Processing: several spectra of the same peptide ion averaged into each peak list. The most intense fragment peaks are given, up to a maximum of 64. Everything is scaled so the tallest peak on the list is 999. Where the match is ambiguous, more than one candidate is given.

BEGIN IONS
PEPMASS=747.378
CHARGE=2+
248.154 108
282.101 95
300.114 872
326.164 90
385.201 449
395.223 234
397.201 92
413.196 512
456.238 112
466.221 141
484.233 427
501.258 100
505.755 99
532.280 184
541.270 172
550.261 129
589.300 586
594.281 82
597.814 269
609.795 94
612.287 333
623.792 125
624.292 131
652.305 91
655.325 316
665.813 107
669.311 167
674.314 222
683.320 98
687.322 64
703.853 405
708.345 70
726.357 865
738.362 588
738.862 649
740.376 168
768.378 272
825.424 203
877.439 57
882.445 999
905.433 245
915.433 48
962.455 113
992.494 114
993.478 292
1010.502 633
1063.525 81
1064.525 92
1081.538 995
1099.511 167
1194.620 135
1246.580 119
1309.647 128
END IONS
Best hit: SPDIAQGVHGHFTK [99%]
Modifications: none; Formula: C66H100N20O20; Theoretical neutral mass: 1492.7423 Da; Intensity explained: 96%; Order not shown by the fragments: none
Labelled peaks: y_8 at 882.445, y_10 at 1081.538, b_3 at 300.114, y_6 at 726.357, p-H2O++ isotope at 738.862, y_9 at 1010.502, p-H2O++ at 738.362, y_5 at 589.300, b_4 at 413.196, a_4 at 385.201, b_5 at 484.233, y_13++ at 703.853, b_6 at 612.287, y_12++ at 655.325, y_9-NH3 at 993.478, b_8 at 768.378, y_11++ at 597.814, b_9 at 905.433, y_3 at 395.223, b_13++ at 674.314, y_7 at 825.424, y_4 at 532.280, y_10++ at 541.270, a_8 at 740.376, b_11 at 1099.511, b_7 at 669.311, b_5-H2O at 466.221, y_11 at 1194.620, b_12++ isotope at 624.292, b_11++ at 550.261, y_12 at 1309.647, b_12++ at 623.792, b_12 at 1246.580, y_9-H2O at 992.494, b_10 at 962.455, a_5 at 456.238, y_2 at 248.154, y_9++ at 505.755, b_3-H2O at 282.101, int(PDIA) at 397.201, y_10-H2O isotope at 1064.525, int(PDI) at 326.164, b_6-H2O at 594.281, y_10-H2O at 1063.525, y_6-H2O at 708.345, a_9 at 877.439

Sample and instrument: The sample is from Zea mays. The data were collected using CID fragmentation.